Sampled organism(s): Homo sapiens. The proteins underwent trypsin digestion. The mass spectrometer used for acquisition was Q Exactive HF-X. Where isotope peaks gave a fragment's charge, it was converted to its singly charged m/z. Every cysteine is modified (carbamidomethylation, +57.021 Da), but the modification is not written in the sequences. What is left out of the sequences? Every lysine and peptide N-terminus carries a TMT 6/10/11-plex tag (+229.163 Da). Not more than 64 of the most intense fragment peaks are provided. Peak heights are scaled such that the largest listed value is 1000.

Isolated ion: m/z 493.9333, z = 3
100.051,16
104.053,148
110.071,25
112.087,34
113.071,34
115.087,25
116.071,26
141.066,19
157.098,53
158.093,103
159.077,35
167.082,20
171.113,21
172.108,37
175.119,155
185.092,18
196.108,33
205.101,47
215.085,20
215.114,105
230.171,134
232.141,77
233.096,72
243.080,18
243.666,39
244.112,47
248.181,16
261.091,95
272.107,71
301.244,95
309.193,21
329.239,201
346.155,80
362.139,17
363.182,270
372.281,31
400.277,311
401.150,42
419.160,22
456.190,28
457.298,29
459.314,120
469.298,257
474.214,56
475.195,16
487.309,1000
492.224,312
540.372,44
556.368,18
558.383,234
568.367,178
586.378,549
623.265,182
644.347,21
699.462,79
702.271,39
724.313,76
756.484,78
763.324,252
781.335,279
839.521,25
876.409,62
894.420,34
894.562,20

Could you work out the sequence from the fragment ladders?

The precursor m/z of 493.9333 at charge 3+ translates to a neutral mass of 1478.778 Da.

From the C-terminus, the y series, with water plus one proton (19.018) as its origin:
y1 175.119: +156.101 = R
y2 232.141: +57.022 = G
y3 363.182: +131.041 = M
y4 492.224: +129.042 = E
y5 623.265: +131.041 = M
y6 724.313: +101.048 = T
y7 781.335: +57.022 = G
y8 894.420: +113.085 = L/I
Going from the last y ion to the whole peptide (MH+): 585.37 = residues left unassigned

b ions, from the N-terminus, starting at a proton (1.007):
b1 329.239: +328.232 = V with the terminal +229.16
b2 400.277: +71.038 = A
b3 487.309: +87.032 = S
b4 586.378: +99.069 = V
b5 699.462: +113.084 = L/I
b6 756.484: +57.022 = G

Record: peptide VASVLGTMEMGR, matched; mass 1478.779 Da, calculated. Telling L from I takes more than these masses.

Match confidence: 0.99
Fragment ions: y(1) +R (175.119) | y(2) +G (232.141) | y(3) +M (363.182) | y(4) +E (492.224) | y(5) +M (623.265) | y(6) +T (724.313) | y(7) +G (781.335) | y(8) +L (894.420) | b(1) +V (329.239) | b(2) +A (400.277) | b(3) +S (487.309) | b(4) +V (586.378) | b(5) +L (699.462) | b(6) +G (756.484) | y(1)-NH3 (158.093) | y(2)-NH3 (215.114) | y(3)-NH3 (346.155) | y(4)-H2O (474.214) | y(4)-NH3 (475.195) | y(7)-H2O (763.324) | y(8)-H2O (876.409) | b(3)-H2O (469.298) | b(4)-H2O (568.367) | b(7)-H2O (839.521) | a(1) (301.244) | a(2) (372.281) | a(3) (459.314) | a(4) (558.383) | internal AS-H2O (141.066) | internal AS (159.077) | internal LG (171.113) | internal TM-CO (205.101) | internal TM-H2O (215.085) | internal TM (233.096) | internal ME-H2O (243.080) | internal ME (261.091) | internal TME (362.139) | internal GTME (419.160) | immonium M (104.053) | immonium R-NH3 (112.087) | intact tag (230.171)